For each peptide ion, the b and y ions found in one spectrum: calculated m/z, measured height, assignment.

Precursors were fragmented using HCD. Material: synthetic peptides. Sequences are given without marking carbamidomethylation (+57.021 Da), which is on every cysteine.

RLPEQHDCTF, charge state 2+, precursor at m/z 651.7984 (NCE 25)
{166.086, 6} y1
{267.134, 9} y2
{270.192, 18} b2
{381.206, 6} b6(2+)
{427.165, 13} y3
{438.720, 35} b7(2+)
{496.288, 14} b4
{518.735, 90} b8(2+)
{542.192, 4} y4
{569.259, 100} b9(2+)
{624.346, 25} b5
{679.250, 20} y5
{761.405, 33} b6
{807.309, 7} y6
{876.432, 28} b7
{1033.404, 19} y8
{1036.463, 6} b8

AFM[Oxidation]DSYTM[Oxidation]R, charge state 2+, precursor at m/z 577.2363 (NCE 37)
{175.119, 62} y1
{219.113, 100} b2
{322.154, 14} y2
{423.202, 55} y3
{586.265, 38} y4
{673.297, 93} y5
{788.324, 94} y6
{935.360, 14} y7

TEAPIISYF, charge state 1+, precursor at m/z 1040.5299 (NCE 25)
{166.086, 1} y1
{231.098, 4} b2
{302.135, 22} b3
{329.150, 10} y2
{399.187, 28} b4
{416.182, 4} y3
{512.271, 80} b5
{529.266, 14} y4
{625.356, 97} b6
{712.388, 42} b7
{739.403, 100} y6
{810.440, 35} y7
{875.451, 31} b8